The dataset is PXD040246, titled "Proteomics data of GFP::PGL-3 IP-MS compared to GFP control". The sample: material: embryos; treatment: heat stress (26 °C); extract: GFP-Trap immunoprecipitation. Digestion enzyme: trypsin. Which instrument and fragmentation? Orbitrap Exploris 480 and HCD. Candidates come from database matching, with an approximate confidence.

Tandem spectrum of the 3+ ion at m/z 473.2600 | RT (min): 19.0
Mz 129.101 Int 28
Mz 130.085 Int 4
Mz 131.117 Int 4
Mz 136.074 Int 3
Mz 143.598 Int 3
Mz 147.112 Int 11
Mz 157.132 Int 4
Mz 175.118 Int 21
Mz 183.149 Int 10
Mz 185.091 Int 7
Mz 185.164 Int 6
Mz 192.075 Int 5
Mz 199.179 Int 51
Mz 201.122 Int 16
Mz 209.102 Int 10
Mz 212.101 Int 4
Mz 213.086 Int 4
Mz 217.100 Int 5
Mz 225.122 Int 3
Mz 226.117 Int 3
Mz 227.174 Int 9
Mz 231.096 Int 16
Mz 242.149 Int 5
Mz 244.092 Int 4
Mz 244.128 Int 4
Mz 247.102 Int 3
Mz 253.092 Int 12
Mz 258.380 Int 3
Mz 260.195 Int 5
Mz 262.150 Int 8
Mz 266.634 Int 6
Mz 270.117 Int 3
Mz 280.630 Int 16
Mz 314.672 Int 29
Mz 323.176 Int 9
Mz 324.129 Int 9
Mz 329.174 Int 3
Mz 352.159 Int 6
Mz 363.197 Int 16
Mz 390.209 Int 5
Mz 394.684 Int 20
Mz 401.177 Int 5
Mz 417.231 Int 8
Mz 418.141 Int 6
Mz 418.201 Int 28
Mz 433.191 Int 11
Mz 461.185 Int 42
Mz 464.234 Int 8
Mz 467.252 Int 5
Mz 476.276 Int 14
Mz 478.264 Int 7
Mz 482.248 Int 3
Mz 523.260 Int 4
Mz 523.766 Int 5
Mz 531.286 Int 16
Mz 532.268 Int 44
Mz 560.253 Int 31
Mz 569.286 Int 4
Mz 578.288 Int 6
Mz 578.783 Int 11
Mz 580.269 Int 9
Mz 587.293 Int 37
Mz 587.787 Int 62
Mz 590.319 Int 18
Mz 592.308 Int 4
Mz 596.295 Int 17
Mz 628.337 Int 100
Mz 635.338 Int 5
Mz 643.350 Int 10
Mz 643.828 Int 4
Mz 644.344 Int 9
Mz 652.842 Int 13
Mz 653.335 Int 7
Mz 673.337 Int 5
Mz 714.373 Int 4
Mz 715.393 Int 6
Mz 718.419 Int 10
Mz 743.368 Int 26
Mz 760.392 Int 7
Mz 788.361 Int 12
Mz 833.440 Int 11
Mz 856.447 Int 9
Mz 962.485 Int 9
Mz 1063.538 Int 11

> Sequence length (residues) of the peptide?
Peptide length = 12 residues.

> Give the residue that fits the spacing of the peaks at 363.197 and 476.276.
The separation is 113.079, consistent with leucine or isoleucine (L/I) at residue mass 113.084.

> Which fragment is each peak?
175.118 (y1), 262.150 (y2), 363.197 (y3), 476.276 (y4), 590.319 (y5), 718.419 (y6), 833.440 (y7), 417.231 (y7²⁺), 962.485 (y8), 1063.538 (y9), 532.268 (y9²⁺), 596.295 (y10²⁺), 652.842 (y11²⁺), 227.174 (b2), 523.260 (y9-H2O²⁺), 523.766 (y9-NH3²⁺), 587.293 (y10-H2O²⁺), 587.787 (y10-NH3²⁺), 643.828 (y11-H2O²⁺), 199.179 (a2), 467.252 (p-H2O³⁺)

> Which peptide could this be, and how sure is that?
LLQTEDKNLTSR
Estimated confidence: confident
Other contenders: -

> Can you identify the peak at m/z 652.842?
Identity of m/z 652.842: y11²⁺ - the last 11 residues (LQTEDKNLTSR), charge 2+.

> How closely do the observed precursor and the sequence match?
m/z calculated: 473.2597. Resulting error: +0.6 ppm.

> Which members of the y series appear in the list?
y1, y2, y3, y4, y5, y6, y7, y8, y9, y10 and y11.